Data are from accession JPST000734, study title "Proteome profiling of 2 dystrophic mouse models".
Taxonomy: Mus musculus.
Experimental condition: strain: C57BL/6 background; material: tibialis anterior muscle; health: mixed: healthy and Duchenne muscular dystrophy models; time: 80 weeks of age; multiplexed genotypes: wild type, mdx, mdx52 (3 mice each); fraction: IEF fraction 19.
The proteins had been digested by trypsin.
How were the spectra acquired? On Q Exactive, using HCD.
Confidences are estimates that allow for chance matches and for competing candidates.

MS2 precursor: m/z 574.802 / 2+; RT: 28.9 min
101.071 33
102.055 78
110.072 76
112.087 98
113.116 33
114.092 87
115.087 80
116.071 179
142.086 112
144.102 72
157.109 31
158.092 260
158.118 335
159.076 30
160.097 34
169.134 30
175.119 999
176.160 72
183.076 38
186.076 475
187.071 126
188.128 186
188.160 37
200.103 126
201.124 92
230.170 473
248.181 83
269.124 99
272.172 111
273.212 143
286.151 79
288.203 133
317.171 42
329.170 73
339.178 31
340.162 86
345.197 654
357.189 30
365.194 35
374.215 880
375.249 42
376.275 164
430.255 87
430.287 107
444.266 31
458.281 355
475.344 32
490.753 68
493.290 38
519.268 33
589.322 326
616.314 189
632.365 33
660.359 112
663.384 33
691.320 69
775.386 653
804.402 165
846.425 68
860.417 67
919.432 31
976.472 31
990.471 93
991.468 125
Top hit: [+229.1629]-DLMADAQR (0.99)
PTMs: a TMT 6/10/11-plex tag on the N-terminus | Molecular formula: C44[13C]4H82N13[15N]O16S | Theoretical neutral mass: 1147.5858 Da | Explained intensity: 59% | Residues the ladder does not order: none
Peak identities:
y1+ +R 175.119
y3+ +AQ 374.215
y6+ +MAD 691.320
y7+ +L 804.402
b1+ +[+229.1629]-D 345.197
b2+ +L 458.281
b3+ +M 589.322
b4+ +A 660.359
b5+ +D 775.386
b6+ +A 846.425
y1-H2O+ 157.109
y1-NH3+ 158.092
y2-NH3+ 286.151
y3-NH3+ 357.189
a2+ 430.287
a4+ 632.365
internal AD-CO 159.076
internal AD 187.071
internal AQ 200.103
Q immonium 101.071
R-NH3 immonium 112.087
whole tag 230.170